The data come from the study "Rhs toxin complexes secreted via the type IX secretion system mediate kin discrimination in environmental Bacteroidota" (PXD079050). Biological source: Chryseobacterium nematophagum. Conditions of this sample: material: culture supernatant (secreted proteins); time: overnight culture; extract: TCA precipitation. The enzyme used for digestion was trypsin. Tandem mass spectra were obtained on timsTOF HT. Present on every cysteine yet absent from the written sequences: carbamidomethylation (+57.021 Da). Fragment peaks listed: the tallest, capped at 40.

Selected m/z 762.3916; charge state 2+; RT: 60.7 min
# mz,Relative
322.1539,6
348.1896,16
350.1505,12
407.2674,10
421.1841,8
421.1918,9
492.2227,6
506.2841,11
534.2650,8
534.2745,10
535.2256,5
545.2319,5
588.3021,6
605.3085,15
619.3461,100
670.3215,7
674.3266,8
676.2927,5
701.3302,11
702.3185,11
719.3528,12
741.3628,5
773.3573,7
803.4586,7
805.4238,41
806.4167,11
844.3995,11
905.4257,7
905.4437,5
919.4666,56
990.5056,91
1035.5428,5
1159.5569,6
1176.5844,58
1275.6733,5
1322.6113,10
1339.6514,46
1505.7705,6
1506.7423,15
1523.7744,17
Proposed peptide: LAYWANWPDFIK [near certain, 99%]
Modifications: none
Formula: C77H102N16O17
Calculated monoisotopic mass: 1522.7609 Da
Intensity explained: 79%
Ions assigned:
int(YW-CO) 322.1539
b_3 348.1896
int(YW) 350.1505
y_3 407.2674
int(AYW) 421.1841
int(AYWA) 492.2227
b_4 534.2745
b_5 605.3085
y_5 619.3461
y_10++ 670.3215
b_6-NH3 702.3185
b_6 719.3528
y_6 805.4238
b_7 905.4257
y_7 919.4666
y_8 990.5056
y_9-NH3 1159.5569
y_9 1176.5844
y_10-NH3 1322.6113
y_10 1339.6514
prec 1523.7744